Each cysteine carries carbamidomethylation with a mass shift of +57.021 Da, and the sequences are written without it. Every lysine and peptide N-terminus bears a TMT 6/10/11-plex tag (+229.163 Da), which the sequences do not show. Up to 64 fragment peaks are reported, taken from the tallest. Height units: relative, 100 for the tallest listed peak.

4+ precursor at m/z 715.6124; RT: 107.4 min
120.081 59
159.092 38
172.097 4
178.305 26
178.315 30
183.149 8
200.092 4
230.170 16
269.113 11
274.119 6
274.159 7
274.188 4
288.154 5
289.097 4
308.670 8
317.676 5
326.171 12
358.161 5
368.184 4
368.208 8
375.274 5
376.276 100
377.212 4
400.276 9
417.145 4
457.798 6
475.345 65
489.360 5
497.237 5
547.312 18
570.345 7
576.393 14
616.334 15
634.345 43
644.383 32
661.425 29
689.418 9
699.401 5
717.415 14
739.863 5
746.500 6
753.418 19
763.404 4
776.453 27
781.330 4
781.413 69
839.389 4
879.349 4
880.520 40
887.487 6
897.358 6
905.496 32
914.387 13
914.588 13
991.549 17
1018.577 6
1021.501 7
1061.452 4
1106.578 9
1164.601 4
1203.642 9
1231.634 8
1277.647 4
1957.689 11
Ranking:
  GLM(+15.99)SFPLDGNNSTDFIEDWVK - 99%
Modifications: oxidation on M3 | Molecular formula: C123[13C]8H197N27[15N]2O40S | Mass error: +0.1 ppm | Backbone bonds with an ion: 13 of 20 | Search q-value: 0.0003 | Neutral mass: 2858.420 Da
Peaks accounted for: immonium F 120.081 | immonium W 159.092 | tag ion 230.170 | internal PLD 326.171 | internal IED 358.161 | y1 376.276 | b2 400.276 | y2 475.345 | internal PLDGN 497.237 | b3 547.312 | b4-CH4SO 570.345 | b4-H2O 616.334 | b4 634.345 | y3 661.425 | b5-CH4SO 717.415 | a5 753.418 | b5-H2O 763.404 | y4 776.453 | b5 781.413 | y5-H2O 887.487 | y5 905.496 | b7 991.549 | y6 1018.577 | b8 1106.578 | b10 1277.647

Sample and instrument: Sample from Arabidopsis thaliana. Conditions of this sample: strain: Col-4; material: seedlings; genotype: wild type; medium: half-strength Murashige and Skoog, 1% sucrose, agar; fraction: 5. For digestion, trypsin was used. Spectra from Orbitrap Fusion Lumos, fragmentation method HCD.